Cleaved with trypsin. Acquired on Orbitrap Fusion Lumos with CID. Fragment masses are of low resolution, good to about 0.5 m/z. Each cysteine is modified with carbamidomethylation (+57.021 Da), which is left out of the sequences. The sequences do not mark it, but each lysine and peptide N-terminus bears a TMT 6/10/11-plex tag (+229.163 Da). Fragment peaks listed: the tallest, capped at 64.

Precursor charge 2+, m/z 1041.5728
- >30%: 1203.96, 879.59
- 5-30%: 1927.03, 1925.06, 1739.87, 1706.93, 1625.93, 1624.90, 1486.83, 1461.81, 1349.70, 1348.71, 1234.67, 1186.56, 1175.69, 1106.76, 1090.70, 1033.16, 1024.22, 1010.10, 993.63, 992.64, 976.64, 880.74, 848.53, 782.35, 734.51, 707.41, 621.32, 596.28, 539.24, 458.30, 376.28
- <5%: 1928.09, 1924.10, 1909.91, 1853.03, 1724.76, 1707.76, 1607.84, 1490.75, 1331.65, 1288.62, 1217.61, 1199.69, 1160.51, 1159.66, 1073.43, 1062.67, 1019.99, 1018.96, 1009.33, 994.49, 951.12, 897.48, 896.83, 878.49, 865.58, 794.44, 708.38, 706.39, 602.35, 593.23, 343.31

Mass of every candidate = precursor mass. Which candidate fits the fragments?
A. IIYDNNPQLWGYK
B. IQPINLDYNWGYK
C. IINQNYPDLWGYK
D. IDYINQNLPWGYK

D, peptide IDYINQNLPWGYK. Series b and y, matched ions: 12 for A, 10 for B, 9 for C and 22 for D.

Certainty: confident, 99%
Annotated peaks:
mz,ion
376.28,y1
539.24,y2
596.28,y3
782.35,y4
879.59,y5
992.64,y6
1106.76,y7
1234.67,y8
1348.71,y9
1461.81,y10
1624.90,y11
1739.87,y12
343.31,b1
458.30,b2
621.32,b3
734.51,b4
848.53,b5
976.64,b6
1090.70,b7
1486.83,b10
1706.93,b12
1217.61,y8-NH3
1331.65,y9-NH3
1607.84,y11-NH3
593.23,a3
706.39,a4
1062.67,a7
1175.69,a8
880.74,y5 13C
993.63,y6 13C
1349.70,y9 13C
1625.93,y11 13C
1707.76,b12 13C